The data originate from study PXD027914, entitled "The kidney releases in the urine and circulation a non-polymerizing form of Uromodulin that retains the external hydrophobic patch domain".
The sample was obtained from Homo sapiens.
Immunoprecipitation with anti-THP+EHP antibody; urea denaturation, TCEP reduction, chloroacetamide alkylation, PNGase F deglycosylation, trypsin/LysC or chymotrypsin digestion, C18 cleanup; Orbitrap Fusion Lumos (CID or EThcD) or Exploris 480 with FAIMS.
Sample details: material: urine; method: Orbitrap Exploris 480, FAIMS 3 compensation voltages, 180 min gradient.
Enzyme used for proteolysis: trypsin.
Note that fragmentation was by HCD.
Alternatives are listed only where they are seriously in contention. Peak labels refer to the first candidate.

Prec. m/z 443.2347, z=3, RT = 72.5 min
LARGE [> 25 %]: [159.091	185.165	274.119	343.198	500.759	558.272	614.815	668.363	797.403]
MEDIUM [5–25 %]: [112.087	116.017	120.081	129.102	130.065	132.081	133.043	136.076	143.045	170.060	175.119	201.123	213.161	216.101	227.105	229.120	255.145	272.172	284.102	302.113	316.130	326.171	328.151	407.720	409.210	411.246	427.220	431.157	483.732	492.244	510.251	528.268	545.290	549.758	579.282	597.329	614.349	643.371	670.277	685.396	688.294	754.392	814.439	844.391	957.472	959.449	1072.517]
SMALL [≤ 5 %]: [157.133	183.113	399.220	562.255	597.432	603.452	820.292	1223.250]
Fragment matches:
112.087	Imm-R-NH3
159.091	Imm-W
175.119	y1
185.165	a2
201.123	internal ID-CO
213.161	b2
229.120	internal ID
255.145	y2-NH3
272.172	y2
274.119	internal DW-CO
302.113	internal DW
316.130	internal WE
343.198	y5^2
407.720	y6^2
411.246	y3-NH3
431.157	internal DWE
492.244	y7-NH3^2
500.759	y7^2
549.758	y8-NH3^2
558.272	y8^2
597.329	y4-NH3
614.349	y4
614.815	y9^2
668.363	y5-NH3
797.403	y6-NH3
814.439	y6
Proposed sequence: VIDWEAWRPR - confident
Modified residues: none | Formula: C62H90N18O15 | Calculated mass: 1326.6833 Da | Precursor error: -0.8 ppm | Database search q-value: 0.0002 | Organism: Homo sapiens | Residues whose order the peaks leave open: W7-R8